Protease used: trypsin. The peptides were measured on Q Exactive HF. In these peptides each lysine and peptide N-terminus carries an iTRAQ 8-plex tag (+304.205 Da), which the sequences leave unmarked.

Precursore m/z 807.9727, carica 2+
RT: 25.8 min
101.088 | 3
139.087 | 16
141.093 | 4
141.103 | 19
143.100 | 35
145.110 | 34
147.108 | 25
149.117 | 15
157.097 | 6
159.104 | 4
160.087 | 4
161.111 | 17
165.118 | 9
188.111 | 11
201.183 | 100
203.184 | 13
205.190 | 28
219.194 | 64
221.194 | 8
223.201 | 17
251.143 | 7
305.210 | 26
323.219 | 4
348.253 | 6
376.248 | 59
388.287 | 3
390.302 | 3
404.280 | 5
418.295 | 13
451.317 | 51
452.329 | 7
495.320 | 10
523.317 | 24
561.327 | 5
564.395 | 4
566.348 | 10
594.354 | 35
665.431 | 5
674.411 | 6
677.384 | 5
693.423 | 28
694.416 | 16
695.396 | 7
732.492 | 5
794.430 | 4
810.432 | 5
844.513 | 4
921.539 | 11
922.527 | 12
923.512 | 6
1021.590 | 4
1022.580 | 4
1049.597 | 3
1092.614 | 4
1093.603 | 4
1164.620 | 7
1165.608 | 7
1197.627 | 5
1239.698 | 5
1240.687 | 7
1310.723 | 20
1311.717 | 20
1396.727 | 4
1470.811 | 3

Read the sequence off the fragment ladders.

The precursor has m/z 807.9727 and charge 2+, which gives a neutral mass of 1613.931 Da.

y ions, from the C-terminus, starting at water plus a proton (19.018):
y1 451.317: +432.299 = K(+304.21)
y2 566.348: +115.031 = D
y3 694.416: +128.068 = Q
y5 922.527: +228.111 = a gap (could be D + L/I, or E + V, or M + P, in either order)
y6 1021.590: +99.063 = V
y7 1092.614: +71.024 = A
y8 1239.698: +147.084 = F
From the last y ion to the whole peptide (MH+): 375.24 = A with the terminal +304.21

b series, N-terminal end first, starting from the mass of a proton (1.007):
b1 376.248: +375.241 = A with the terminal +304.21
b2 523.317: +147.069 = F
b3 594.354: +71.037 = A
b4 693.423: +99.069 = V
b6 921.539: +228.116 = a gap (could be D + L/I, or E + V, in either order)
b7 1049.597: +128.058 = Q
b8 1164.620: +115.023 = D
Interval from the last b ion to the full peptide (MH+ less H2O): 432.31 = K(+304.21)

Result: AFAV[gap 228.116]QDK, incomplete where a mass is shown.

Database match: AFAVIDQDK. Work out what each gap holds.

ID weighs 228.111, for the gap of 228.116.
Peptide mass: 1613.924 Da (calculated).

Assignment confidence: probable, 90%
Assigned peaks:
| m/z | ion |
|---|---|
| 451.317 | y1 +K |
| 566.348 | y2 +D |
| 694.416 | y3 +Q |
| 922.527 | y5 +ID |
| 1021.590 | y6 +V |
| 1092.614 | y7 +A |
| 1239.698 | y8 +F |
| 376.248 | b1 +A |
| 523.317 | b2 +F |
| 594.354 | b3 +A |
| 693.423 | b4 +V |
| 921.539 | b6 +ID |
| 1049.597 | b7 +Q |
| 1164.620 | b8 +D |
| 677.384 | y3-NH3 |
| 348.253 | a1 |
| 495.320 | a2 |
| 665.431 | a4 |